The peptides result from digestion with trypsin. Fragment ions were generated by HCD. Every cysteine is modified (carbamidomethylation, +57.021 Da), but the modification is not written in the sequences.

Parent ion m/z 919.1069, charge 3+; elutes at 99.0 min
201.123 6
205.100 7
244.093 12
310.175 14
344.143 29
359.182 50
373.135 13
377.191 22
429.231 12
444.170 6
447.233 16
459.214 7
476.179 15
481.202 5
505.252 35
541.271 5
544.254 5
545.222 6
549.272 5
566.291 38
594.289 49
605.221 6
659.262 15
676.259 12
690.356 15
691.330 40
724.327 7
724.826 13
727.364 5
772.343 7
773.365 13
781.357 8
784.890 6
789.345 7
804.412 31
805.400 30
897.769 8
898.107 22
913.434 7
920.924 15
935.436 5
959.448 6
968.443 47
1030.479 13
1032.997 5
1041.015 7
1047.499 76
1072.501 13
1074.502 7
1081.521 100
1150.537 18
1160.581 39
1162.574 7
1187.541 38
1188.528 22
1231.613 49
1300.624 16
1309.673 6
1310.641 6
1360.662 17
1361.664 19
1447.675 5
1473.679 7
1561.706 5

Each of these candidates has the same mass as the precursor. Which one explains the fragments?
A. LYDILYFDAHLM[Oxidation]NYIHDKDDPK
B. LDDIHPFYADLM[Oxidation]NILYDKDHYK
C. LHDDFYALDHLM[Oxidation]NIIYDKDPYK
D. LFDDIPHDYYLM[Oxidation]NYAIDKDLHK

Final answer: B, LDDIHPFYADLM[Oxidation]NILYDKDHYK. Compare the matched b and y ions: 0 for A, 19 for B, 2 for C and 1 for D.

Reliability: confident, 99%
Fragment assignments: 1081.52 is y8, 594.29 is b5, 968.44 is y7, 691.33 is b6, 1187.54 is b10, 566.29 is a5, 344.14 is b3, 898.11 is parent-CH4SO^3+i, 447.23 is y3, 1300.62 is b11, 690.36 is y5, 310.18 is y2, 1072.50 is b9, 724.83 is b12^2+i, 781.36 is b13^2, 897.77 is parent-CH4SO^3, 913.43 is parent-NH3^3, 724.33 is b12^2, 772.34 is b13-H2O^2, 784.89 is y12^2, 959.45 is y15^2, 201.12 is a2, 1033.00 is y16^2, 1561.71 is b13, 1447.68 is b12, 481.20 is int(DDIH), 541.27 is y8^2, 544.25 is y4-H2O